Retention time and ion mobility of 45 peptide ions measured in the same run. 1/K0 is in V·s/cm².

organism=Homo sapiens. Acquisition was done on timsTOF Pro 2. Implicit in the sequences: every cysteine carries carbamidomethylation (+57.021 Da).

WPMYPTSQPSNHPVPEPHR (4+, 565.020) RT 54.1 min; 1/K0 = 0.890
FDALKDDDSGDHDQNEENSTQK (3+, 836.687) RT 32.7 min; 1/K0 = 0.972
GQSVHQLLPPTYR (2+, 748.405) RT 51.0 min; 1/K0 = 1.028
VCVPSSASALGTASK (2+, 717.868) RT 51.9 min; 1/K0 = 1.025
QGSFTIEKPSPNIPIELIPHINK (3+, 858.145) RT 82.0 min; 1/K0 = 1.035
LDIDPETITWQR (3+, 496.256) RT 76.9 min; 1/K0 = 0.845
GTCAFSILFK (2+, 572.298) RT 79.2 min; 1/K0 = 0.911
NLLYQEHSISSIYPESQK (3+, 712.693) RT 64.6 min; 1/K0 = 0.933
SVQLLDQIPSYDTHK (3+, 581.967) RT 66.1 min; 1/K0 = 0.861
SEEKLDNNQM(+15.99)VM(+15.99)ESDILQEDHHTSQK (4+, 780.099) RT 43.4 min; 1/K0 = 0.978
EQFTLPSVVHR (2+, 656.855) RT 60.7 min; 1/K0 = 0.977
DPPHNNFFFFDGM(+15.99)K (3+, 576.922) RT 74.5 min; 1/K0 = 0.842
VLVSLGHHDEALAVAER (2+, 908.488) RT 56.8 min; 1/K0 = 1.182
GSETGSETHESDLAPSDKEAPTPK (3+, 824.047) RT 35.7 min; 1/K0 = 1.015
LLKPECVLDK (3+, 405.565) RT 50.6 min; 1/K0 = 0.766
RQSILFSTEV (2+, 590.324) RT 66.0 min; 1/K0 = 0.928
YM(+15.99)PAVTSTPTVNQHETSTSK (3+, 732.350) RT 39.9 min; 1/K0 = 0.956
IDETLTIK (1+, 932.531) RT 60.8 min; 1/K0 = 1.127
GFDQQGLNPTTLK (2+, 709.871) RT 58.9 min; 1/K0 = 1.009
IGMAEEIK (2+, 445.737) RT 44.9 min; 1/K0 = 0.829
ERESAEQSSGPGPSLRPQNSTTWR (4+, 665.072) RT 43.3 min; 1/K0 = 0.965
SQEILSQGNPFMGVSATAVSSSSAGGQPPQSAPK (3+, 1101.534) RT 78.0 min; 1/K0 = 1.206
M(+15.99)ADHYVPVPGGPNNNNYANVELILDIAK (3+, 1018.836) RT 91.2 min; 1/K0 = 1.071
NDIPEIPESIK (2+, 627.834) RT 64.2 min; 1/K0 = 0.955
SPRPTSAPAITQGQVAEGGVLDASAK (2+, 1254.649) RT 58.5 min; 1/K0 = 1.311
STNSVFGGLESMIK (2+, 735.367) RT 84.4 min; 1/K0 = 1.006
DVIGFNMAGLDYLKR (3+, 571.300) RT 85.6 min; 1/K0 = 0.888
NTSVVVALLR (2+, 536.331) RT 70.4 min; 1/K0 = 0.923
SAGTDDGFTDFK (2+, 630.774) RT 53.2 min; 1/K0 = 0.947
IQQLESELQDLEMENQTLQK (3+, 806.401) RT 83.0 min; 1/K0 = 1.028
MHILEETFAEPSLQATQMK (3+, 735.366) RT 74.9 min; 1/K0 = 0.938
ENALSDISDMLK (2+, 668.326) RT 83.7 min; 1/K0 = 0.982
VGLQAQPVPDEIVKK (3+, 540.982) RT 56.3 min; 1/K0 = 0.863
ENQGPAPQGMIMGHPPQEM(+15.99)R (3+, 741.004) RT 50.7 min; 1/K0 = 0.991
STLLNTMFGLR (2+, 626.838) RT 86.5 min; 1/K0 = 0.950
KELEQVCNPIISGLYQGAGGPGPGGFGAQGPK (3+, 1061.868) RT 80.4 min; 1/K0 = 1.100
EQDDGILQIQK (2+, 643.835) RT 56.1 min; 1/K0 = 0.962
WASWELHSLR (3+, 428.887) RT 61.1 min; 1/K0 = 0.798
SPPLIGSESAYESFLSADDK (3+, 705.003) RT 83.7 min; 1/K0 = 0.966
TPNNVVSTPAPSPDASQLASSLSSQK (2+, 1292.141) RT 69.8 min; 1/K0 = 1.334
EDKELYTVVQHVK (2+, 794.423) RT 50.3 min; 1/K0 = 1.124
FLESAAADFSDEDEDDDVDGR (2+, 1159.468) RT 69.0 min; 1/K0 = 1.227
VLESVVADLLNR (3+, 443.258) RT 87.8 min; 1/K0 = 0.804
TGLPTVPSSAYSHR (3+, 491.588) RT 49.5 min; 1/K0 = 0.846
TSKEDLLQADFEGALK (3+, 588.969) RT 70.4 min; 1/K0 = 0.857